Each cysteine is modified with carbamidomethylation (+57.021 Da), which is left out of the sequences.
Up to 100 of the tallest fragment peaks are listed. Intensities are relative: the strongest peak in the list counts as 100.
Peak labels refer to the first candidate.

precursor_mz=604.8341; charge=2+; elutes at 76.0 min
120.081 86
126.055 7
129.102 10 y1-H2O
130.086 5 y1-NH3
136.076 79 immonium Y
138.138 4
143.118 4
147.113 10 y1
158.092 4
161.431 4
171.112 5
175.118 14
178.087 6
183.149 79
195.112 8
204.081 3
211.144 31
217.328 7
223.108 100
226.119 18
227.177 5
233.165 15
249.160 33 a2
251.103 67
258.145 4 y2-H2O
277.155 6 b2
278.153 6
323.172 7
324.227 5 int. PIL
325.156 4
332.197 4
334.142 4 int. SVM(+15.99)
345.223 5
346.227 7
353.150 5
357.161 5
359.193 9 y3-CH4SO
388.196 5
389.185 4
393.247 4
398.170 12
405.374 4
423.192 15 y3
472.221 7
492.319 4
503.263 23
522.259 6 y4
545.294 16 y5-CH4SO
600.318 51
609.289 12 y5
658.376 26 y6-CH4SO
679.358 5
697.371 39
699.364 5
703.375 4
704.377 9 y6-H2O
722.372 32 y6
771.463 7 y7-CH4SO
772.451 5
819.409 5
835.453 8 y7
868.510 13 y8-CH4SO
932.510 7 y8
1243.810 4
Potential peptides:
1) IYPILSVM(+15.99)EK - near certain, 99%
Mods: oxidation on M8
Formula: C56H93N11O16S
Precursor mass error: +1.2 ppm
Intensity explained: 32%
Cleavages seen: 7 of 9
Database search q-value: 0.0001
Organism: Proteus mirabilis
Observed mass: 1207.654 Da

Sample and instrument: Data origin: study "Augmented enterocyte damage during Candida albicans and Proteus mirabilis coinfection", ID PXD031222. Organisms in this study: Candida albicans and Proteus mirabilis HI4320. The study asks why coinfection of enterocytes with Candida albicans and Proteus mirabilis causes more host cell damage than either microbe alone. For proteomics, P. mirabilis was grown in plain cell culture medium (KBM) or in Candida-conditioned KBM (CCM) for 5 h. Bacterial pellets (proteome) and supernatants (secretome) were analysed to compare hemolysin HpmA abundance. The protease here was trypsin. MS instrument: Q Exactive HF.